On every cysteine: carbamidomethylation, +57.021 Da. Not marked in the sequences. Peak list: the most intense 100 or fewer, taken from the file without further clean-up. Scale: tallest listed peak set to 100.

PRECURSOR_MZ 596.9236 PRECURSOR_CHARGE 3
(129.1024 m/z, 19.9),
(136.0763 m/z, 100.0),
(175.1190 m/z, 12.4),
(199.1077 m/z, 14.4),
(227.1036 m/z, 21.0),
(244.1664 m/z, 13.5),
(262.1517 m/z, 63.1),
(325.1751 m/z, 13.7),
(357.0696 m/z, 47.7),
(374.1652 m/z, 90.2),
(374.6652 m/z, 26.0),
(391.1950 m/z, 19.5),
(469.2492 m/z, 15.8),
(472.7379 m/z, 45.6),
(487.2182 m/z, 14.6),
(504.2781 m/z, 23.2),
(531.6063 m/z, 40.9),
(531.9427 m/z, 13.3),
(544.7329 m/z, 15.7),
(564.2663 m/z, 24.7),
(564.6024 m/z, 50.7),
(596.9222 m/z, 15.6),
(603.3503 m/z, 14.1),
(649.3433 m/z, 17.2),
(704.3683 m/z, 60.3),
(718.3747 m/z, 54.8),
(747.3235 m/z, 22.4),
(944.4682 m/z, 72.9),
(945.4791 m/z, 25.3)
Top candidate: KDRS[Phospho]PT[Phospho]PEDVIESR (confidence 0.99)
Mods: phosphorylation on S4 and phosphorylation on T6 | Cleavages seen: 7 of 13 | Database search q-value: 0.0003 | Protein's organism: Caenorhabditis elegans
Assigned peaks:
m/z 175.12: y1
m/z 227.10: b2-17
m/z 262.15: y2
m/z 374.17: y3-17
m/z 391.20: y3
m/z 469.25: b4-98
m/z 472.74: y8^2
m/z 504.28: y4
m/z 564.27: parent-98^3
m/z 596.92: parent^3
m/z 603.35: y5
m/z 718.37: y6
m/z 747.32: b6-98
m/z 944.47: y8
m/z 945.48: y8 iso1

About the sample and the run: Taxon: Caenorhabditis elegans. Recorded for this sample: material: whole animals, neuronal proteins labelled by TurboID; genotype: pan-neuronal pkc-1(A160E) gain of function; pan-neuronal TurboID; time: young adult; extract: streptavidin-enriched proteins, phosphopeptides. Proteolytic enzyme: trypsin. Setup: Q Exactive HF, HCD.